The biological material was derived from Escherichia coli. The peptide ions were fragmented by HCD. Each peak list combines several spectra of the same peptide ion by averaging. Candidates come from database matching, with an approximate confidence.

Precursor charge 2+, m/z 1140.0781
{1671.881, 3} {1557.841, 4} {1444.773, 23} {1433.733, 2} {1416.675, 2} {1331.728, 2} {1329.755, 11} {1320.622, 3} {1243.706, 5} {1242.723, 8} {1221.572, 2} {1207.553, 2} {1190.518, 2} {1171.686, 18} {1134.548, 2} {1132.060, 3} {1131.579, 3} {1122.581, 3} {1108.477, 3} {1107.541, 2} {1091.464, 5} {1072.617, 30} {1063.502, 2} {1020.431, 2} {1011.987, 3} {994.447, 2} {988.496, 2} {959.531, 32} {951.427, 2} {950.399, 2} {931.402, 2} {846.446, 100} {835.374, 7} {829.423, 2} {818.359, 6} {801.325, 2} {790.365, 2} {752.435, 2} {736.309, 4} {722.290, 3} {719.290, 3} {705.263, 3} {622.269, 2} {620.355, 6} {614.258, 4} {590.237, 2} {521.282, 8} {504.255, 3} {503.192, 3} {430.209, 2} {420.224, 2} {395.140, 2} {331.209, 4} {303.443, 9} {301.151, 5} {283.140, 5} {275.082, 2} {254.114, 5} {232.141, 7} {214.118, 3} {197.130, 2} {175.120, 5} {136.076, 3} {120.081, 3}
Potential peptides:
- VNSFC(cam)NIDSAVLLPEVW(kyn)VGR | 0.99
Mods: carbamidomethylation on C5 and oxidation to kynurenine on W17 | Calculated monoisotopic mass: 2278.1416 Da | Intensity explained: 83% | Backbone bonds with an ion: 16 of 19 | Stretches of unproven order: V1-N2, F4-C5, P14-E15
Assigned peaks: imm F = 120.081, y1 = 175.120, b2 = 214.118, y2 = 232.141, int C(cam)N = 275.082, b3-H2O = 283.140, b3 = 301.151, y3 = 331.209, int SFC(cam) = 395.140, b4-H2O = 430.209, int C(cam)NID = 503.192, y4-NH3 = 504.255, y4 = 521.282, b5-H2O = 590.237, y5 = 620.355, b6-NH3 = 705.263, b6 = 722.290, b7-NH3 = 818.359, y7-NH3 = 829.423, b7 = 835.374, y7 = 846.446, b8 = 950.399, y8 = 959.531, y9 = 1072.617, b10-NH3 = 1091.464, b10 = 1108.477, parent-NH3(2+) = 1131.579, y10 = 1171.686, b11-NH3 = 1190.518, b11 = 1207.553, y11 = 1242.723, y11 iso1 = 1243.706, b12 = 1320.622, y12 = 1329.755, b13-NH3 = 1416.675, b13 = 1433.733, y13 = 1444.773, y14 = 1557.841, y15 = 1671.881